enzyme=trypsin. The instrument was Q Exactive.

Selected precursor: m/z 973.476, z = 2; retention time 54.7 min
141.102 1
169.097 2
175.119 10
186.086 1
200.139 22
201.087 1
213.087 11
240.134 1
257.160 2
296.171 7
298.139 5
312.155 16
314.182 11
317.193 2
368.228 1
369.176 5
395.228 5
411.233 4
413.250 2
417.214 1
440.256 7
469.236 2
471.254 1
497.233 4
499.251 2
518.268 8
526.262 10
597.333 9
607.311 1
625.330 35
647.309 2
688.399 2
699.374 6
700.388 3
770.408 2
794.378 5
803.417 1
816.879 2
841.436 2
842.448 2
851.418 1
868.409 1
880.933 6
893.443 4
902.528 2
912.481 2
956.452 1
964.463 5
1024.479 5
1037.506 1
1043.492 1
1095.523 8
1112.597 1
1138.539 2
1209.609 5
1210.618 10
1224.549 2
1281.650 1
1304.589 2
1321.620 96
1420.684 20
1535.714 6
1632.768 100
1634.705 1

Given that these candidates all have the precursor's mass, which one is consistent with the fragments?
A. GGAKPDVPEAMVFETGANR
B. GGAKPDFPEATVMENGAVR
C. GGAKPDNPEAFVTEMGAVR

Chosen: A (GGAKPDVPEAMVFETGANR).

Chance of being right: 99%
Annotation:
ion	m/z
y1	175.119
b3	186.086
int(AK)	200.139
int(EA)	201.087
int(PD)	213.087
int(GAK)	257.160
b4-H2O	296.171
int(PEA)	298.139
int(PDV)	312.155
b4	314.182
b5	411.233
y4	417.214
y5	518.268
b6	526.262
a7	597.333
b7-H2O	607.311
b7	625.330
y6	647.309
y7	794.378
y15^2	816.879
b9	851.418
y16^2	880.933
y8	893.443
precursor-H2O^2	964.463
y9	1024.479
y10	1095.523
y11	1224.549
y12-NH3	1304.589
y12	1321.620
y13	1420.684
y14	1535.714
y15	1632.768